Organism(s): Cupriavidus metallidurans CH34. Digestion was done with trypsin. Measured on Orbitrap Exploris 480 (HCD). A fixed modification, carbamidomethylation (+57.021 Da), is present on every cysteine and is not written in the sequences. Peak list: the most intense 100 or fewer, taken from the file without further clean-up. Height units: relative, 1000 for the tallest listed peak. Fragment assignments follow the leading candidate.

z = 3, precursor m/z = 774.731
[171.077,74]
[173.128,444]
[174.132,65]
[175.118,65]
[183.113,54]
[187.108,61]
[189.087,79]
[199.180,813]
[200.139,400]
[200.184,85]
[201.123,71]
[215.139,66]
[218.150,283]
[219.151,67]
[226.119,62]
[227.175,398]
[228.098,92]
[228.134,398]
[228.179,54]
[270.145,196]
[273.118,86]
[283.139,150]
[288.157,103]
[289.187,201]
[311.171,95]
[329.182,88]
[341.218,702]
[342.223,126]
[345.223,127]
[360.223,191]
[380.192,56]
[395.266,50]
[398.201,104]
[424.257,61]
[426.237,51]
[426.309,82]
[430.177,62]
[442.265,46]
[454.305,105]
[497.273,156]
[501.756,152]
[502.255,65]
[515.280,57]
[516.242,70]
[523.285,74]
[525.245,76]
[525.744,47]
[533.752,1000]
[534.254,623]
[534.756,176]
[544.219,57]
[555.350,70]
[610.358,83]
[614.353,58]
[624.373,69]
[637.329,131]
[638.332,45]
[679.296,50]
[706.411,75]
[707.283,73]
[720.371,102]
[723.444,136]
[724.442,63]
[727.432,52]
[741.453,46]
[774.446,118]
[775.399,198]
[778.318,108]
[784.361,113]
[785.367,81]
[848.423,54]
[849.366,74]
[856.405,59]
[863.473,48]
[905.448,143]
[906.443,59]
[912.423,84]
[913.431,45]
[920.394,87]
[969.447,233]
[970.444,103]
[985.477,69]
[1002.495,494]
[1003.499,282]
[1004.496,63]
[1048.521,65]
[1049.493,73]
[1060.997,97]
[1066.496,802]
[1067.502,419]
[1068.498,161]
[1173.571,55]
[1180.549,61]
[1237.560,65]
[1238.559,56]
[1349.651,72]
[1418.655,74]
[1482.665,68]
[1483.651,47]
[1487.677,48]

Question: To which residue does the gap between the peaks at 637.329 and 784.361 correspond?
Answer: Gap 147.032: methionine (M) with oxidation, residue mass 147.035.

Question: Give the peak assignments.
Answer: y2 +AK (218.150), y3 +A (289.187), y4 +A (360.223), y5 +Y (523.285), y6 +N (637.329), y7 +M(+15.99) (784.361), y8 +Q (912.423), y9 +G (969.447), y10 +P (1066.496), y10++ (533.752), y11 +N (1180.549), y12 +G (1237.560), y15 +GST (1482.665), b2 +II (227.175), b3 +N (341.218), b4 +I (454.305), b5 +T (555.350), b7 +SV (741.453), y2-H2O (200.139), y2-NH3 (201.123), y7-CH4SO (720.371), y8-CH4SO (848.423), y9-CH4SO (905.448), y10-CH4SO (1002.495), y10-CH4SO++ (501.756), y10-NH3++ (525.245), y12-CH4SO (1173.571), b6-H2O (624.373), b7-H2O (723.444), a2 (199.180), a4 (426.309), int TS-H2O (171.077), int SV (187.108), int TS (189.087), int IT (215.139), int IN (228.134), int TSV-H2O (270.145), int TGN (273.118), int PGQ (283.139), int TSV (288.157), int NIT-H2O (311.171), int NIT (329.182), int PGQM(+15.99) (430.177), int INIT (442.265), int PGQM(+15.99)N (544.219), int PGQM(+15.99)NY (707.283), a2 M+1 (200.184), y2 M+1 (219.151), b2 M+1 (228.179), b3 M+1 (342.223), y10-CH4SO++ M+1 (502.255), y10-NH3++ M+1 (525.744), y10++ M+1 (534.254), y10++ M+2 (534.756), y6 M+1 (638.332), b7-H2O M+1 (724.442), y7 M+1 (785.367), y8 M+1 (913.431), y9 M+1 (970.444), y10-CH4SO M+1 (1003.499), y10-CH4SO M+2 (1004.496), y10 M+1 (1067.502), y10 M+2 (1068.498), y12 M+1 (1238.559)

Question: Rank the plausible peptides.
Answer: IINITSVVGSTGNPGQM(+15.99)NYAAAK
Assignment confidence: secure
Other contenders: none in contention